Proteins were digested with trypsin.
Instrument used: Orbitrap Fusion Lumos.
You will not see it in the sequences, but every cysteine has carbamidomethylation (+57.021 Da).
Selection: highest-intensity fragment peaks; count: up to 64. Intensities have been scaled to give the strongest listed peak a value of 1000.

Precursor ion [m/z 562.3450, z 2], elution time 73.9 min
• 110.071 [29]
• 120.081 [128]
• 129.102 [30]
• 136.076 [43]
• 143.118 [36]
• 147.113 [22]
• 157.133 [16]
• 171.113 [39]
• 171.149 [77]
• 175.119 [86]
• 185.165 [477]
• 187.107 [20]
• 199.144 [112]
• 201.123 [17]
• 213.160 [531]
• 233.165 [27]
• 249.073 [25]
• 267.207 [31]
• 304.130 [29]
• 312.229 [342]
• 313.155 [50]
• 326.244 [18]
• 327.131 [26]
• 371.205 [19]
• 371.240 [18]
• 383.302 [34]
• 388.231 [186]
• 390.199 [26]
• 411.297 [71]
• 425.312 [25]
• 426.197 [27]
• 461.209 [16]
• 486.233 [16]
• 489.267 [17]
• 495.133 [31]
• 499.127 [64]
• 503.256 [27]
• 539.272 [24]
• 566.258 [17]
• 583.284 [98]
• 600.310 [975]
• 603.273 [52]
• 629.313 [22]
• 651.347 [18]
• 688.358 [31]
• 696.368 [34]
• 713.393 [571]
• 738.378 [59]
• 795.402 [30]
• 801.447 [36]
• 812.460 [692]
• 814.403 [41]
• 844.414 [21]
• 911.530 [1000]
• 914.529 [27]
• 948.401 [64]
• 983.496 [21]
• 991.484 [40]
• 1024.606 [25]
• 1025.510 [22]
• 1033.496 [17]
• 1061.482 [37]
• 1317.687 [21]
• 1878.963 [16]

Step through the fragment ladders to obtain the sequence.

The precursor, m/z 562.3450 with charge state 2+, has neutral mass 1122.675 Da.

y ladder, read from the C-terminal end, beginning with water plus a proton (19.018):
y1 175.119: +156.101 = R
y3 388.231: +213.112 = perhaps G + R, or N + V (order unknown)
y4 503.256: +115.025 = D
y5 600.310: +97.054 = P
y6 713.393: +113.083 = L/I
y7 812.460: +99.067 = V
y8 911.530: +99.070 = V
y9 1024.606: +113.076 = L/I
End of the y ladder to MH+: 99.08 = V

From the N-terminus, the b series, with one proton (1.007) as its origin:
b2 213.160: +212.153 = perhaps L/I + V (order unknown)
b3 312.229: +99.069 = V
b4 411.297: +99.068 = V

Partial sequence: VLVVLPD[gap 213.112]R. L = Leu or Ile.

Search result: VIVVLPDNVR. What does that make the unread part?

213.112: NV, 213.111 by calculation
Whole peptide: calculated 1122.676 Da, measured 1122.675.

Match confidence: 0.99
Ions assigned: 171.149 = VV-28 internal, 175.119 = y1, 185.165 = a2, 199.144 = VV internal, 213.160 = b2, 312.229 = b3, 327.131 = PDN internal, 371.205 = y3-17, 383.302 = a4, 388.231 = y3, 411.297 = b4, 425.312 = IVVL internal, 426.197 = PDNV internal, 486.233 = y4-17, 503.256 = y4, 583.284 = y5-17, 600.310 = y5, 696.368 = y6-17, 713.393 = y6, 812.460 = y7, 911.530 = y8, 1024.606 = y9